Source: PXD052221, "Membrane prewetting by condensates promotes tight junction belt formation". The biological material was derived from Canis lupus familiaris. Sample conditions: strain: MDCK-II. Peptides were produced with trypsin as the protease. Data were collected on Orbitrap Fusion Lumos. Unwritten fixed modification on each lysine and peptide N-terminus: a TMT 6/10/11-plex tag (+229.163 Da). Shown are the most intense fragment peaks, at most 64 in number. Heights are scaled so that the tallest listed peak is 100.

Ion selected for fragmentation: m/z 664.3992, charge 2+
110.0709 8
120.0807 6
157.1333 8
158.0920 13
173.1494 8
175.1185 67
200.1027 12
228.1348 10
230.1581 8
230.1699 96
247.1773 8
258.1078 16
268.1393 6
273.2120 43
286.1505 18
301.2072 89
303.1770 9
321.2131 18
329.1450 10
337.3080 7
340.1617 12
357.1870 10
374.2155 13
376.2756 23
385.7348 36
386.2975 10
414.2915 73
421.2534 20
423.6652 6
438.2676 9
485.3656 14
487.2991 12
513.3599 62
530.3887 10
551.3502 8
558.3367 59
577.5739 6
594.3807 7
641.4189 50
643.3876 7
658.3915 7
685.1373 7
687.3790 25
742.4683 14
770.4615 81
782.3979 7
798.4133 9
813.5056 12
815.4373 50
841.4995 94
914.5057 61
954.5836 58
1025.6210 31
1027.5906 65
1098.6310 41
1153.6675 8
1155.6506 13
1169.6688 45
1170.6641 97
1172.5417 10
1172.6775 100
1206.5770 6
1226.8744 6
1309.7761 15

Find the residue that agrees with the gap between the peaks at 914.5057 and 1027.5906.
The residue mass of leucine or isoleucine (L/I) is 113.0841, which matches the gap of 113.0849.

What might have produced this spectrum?
ALVQEALAQR
Certainty: firm
Competing matches: none close

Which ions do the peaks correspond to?
158.09 y1-17
175.12 y1
200.10 internal AQ
228.13 internal VQ
230.17 intact tag
258.11 internal QE
273.21 a1
286.15 y2-17
301.21 b1
303.18 y2
329.15 internal QEA
357.19 y3-17
374.22 y3
386.30 a2
414.29 b2
485.37 a3
487.30 y4
513.36 b3
558.34 y5
641.42 b4
687.38 y6
742.47 a5
770.46 b5
798.41 y7-17
813.51 a6
815.44 y7
841.50 b6
914.51 y8
954.58 b7
1025.62 b8
1027.59 y9

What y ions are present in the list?
y1, y2, y3, y4, y5, y6, y7, y8 and y9.

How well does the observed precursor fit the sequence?
+1.2 ppm, based on a calculated m/z of 664.3984.